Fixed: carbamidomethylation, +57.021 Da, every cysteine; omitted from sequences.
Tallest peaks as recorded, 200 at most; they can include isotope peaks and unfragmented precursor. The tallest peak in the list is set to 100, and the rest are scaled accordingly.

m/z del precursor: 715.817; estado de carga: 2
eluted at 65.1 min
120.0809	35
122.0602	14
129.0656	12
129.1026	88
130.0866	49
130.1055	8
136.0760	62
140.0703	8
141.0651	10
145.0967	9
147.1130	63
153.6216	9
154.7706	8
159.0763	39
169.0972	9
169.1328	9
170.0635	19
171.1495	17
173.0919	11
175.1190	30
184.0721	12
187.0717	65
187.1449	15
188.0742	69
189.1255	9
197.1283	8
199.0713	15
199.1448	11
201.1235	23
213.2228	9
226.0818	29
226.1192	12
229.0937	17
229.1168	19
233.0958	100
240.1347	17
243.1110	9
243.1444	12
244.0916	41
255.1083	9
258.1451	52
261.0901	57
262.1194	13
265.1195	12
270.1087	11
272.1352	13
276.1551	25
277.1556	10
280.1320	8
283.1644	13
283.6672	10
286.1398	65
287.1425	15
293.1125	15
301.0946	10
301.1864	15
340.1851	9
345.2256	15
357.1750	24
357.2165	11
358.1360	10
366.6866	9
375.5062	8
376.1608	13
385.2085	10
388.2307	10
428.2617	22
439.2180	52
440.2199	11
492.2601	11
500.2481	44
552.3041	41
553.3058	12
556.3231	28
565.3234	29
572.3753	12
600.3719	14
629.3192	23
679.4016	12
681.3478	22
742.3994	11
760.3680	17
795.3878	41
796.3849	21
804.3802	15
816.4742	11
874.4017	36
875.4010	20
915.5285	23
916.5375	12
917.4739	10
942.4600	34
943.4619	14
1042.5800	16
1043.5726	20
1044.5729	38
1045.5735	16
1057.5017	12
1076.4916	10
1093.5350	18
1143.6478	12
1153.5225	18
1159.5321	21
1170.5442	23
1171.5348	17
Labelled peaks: 120.0809 immonium F, 129.1026 y1-H2O, 130.0866 y1-NH3, 130.1055 y1-H2O iso1, 136.0760 immonium Y, 147.1130 y1, 233.0958 a2, 258.1451 y2-H2O, 261.0901 b2, 276.1551 y2, 277.1556 y2 iso1, 357.1750 internal-NEL, 358.1360 internal-ENN, 376.1608 internal-NNF, 439.2180 y3, 440.2199 y3 iso1, 552.3041 y4, 553.3058 y4 iso1, 681.3478 y5, 795.3878 y6, 796.3849 y6 iso1, 942.4600 y7, 943.4619 y7 iso1, 1153.5225 y9-NH3, 1170.5442 y9
Shortlist: {"MENNFNELYEK": "high, 99%"}
Modified residues: none | Calculated mass: 1429.6184 Da | Matched intensity: 39% | Bonds covered: 8 of 10 | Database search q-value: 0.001 | Measured neutral mass: 1429.619 Da | Residues whose order the peaks leave open: M1-E2

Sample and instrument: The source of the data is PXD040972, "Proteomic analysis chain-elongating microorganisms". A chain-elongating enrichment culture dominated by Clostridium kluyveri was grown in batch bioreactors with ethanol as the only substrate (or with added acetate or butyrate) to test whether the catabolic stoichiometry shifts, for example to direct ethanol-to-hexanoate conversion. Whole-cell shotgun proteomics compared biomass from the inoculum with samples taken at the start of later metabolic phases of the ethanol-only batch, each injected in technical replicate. Sample conditions: organism: Clostridium kluyveri-dominated enrichment culture; material: cell pellet; medium: mineral medium. Proteolytic enzyme: trypsin. Fragmentation: HCD; instrument: Q Exactive.